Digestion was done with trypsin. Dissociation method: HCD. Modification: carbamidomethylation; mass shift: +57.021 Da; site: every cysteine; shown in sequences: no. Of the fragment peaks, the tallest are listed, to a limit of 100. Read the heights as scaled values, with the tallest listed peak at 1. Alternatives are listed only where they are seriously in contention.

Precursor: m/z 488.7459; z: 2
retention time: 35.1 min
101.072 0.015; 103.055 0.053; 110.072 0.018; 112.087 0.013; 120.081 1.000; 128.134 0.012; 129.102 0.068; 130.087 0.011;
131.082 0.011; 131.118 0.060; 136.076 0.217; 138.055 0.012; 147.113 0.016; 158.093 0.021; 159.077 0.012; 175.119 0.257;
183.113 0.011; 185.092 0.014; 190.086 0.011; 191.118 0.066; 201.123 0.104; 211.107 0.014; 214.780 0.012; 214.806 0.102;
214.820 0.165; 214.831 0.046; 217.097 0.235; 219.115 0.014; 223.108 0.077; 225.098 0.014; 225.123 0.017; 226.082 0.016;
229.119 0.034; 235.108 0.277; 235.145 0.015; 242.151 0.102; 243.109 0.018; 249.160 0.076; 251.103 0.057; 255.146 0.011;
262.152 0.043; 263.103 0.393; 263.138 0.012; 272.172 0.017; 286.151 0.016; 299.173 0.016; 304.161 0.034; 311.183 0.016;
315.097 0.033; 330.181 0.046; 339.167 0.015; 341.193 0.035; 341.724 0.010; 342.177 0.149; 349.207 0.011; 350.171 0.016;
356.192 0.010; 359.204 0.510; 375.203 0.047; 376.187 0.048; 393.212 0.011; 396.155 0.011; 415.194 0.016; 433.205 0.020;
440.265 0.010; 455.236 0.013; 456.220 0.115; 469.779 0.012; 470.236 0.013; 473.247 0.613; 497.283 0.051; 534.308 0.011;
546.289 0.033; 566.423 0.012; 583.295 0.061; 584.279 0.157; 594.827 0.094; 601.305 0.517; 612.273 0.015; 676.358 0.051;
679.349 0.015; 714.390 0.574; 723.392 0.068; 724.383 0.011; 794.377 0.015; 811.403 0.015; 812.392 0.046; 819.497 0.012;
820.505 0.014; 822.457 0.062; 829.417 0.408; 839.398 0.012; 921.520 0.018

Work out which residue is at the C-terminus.
R (arginine).

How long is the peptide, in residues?
Residue count: 8.

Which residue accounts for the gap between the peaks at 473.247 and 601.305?
The separation is 128.058, consistent with glutamine (Q) at residue mass 128.059.

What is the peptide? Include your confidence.
* FDLQNPSR (0.99)

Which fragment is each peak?
120.081 imm F, 473.247 y4, 714.390 y6, 601.305 y5, 359.204 y3, 829.417 y7, 263.103 b2, 235.108 a2, 175.119 y1, 584.279 y5-NH3, 342.177 y3-NH3, 456.220 y4-NH3, 201.123 internal DL-CO, 242.151 internal LQ, 583.295 y5-H2O, 376.187 b3, 812.392 y7-NH3, 262.152 y2, 341.193 y3-H2O, 229.119 internal DL, 158.093 y1-NH3, 243.109 internal QN, 811.403 y7-H2O, 101.072 imm Q, 185.092 internal PS, 455.236 y4-H2O, 112.087 imm R-NH3, 356.192 internal LQN

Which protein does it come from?
SWI/SNF complex subunit SMARCC1 (SMARCC1, Q92922, Homo sapiens), residues 137 to 144; number of other genes with the same peptide: 2.

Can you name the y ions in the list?
y1, y2, y3, y4, y5, y6 and y7.